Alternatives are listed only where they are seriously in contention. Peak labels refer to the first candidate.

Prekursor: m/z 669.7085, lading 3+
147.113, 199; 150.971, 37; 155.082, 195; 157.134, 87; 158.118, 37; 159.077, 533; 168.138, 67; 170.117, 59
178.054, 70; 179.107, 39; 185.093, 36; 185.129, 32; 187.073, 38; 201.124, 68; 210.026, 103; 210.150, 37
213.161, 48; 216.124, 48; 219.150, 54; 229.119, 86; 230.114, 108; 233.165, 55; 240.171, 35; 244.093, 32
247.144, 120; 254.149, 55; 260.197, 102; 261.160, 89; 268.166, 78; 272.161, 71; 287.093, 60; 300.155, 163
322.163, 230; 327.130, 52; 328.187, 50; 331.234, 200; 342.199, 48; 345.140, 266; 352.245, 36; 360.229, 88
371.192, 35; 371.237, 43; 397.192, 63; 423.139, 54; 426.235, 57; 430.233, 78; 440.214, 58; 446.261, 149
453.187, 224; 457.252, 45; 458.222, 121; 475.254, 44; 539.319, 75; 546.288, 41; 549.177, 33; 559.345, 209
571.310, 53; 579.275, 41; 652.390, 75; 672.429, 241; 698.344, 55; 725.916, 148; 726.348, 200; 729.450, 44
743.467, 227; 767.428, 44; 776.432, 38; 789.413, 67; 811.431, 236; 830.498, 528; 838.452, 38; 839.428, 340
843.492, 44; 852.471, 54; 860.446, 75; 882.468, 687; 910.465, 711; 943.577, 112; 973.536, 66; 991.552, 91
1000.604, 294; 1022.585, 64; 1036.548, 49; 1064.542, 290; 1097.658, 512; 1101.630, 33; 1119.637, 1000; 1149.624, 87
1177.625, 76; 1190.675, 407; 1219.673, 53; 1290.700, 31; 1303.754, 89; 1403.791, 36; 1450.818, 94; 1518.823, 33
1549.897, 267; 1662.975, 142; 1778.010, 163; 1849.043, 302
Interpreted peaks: nothing assigned
What it could be: unassigned

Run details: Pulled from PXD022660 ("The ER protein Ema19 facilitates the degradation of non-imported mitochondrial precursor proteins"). The study's record names Chlamydomonas reinhardtii and Saccharomyces cerevisiae. The protease here was trypsin. Instrument of acquisition: Q Exactive HF. Peaks come from MaxQuant's processed lists, in which most multiply charged fragments are given as 1+.